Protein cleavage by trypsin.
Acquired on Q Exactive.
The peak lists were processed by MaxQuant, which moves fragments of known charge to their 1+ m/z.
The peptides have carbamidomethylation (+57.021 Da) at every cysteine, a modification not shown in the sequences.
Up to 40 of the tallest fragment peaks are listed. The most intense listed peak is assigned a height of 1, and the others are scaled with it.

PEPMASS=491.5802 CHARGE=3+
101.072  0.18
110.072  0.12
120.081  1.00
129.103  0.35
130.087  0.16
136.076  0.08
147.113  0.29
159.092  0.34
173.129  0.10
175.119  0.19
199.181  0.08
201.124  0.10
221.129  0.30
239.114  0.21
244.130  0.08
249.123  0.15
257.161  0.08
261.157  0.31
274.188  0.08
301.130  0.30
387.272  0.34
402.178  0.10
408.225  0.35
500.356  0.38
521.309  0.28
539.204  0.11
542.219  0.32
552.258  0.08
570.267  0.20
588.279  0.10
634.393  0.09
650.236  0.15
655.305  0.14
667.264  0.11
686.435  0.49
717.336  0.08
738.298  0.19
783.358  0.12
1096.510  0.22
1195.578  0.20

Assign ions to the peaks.
147.113	y1
261.157	y2
408.225	y3
521.309	y4
634.393	y5
249.123	b2
129.103	y1-H2O
130.087	y1-NH3
244.130	y2-NH3
221.129	a2
120.081	immonium F

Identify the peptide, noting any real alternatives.
TFTSTDADLLFNK
Probability: 99%

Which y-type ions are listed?
y1, y2, y3, y4 and y5.

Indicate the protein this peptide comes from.
P25-alpha (Tb04.2H8.1370, D6XFL0), residues 37 to 49.

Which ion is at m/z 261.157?
You are looking at y2 at m/z 261.157, which corresponds to the last 2 residues (NK), charge 1+.

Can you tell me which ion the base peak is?
mz=120.081; ion=immonium F; description=the immonium ion of phenylalanine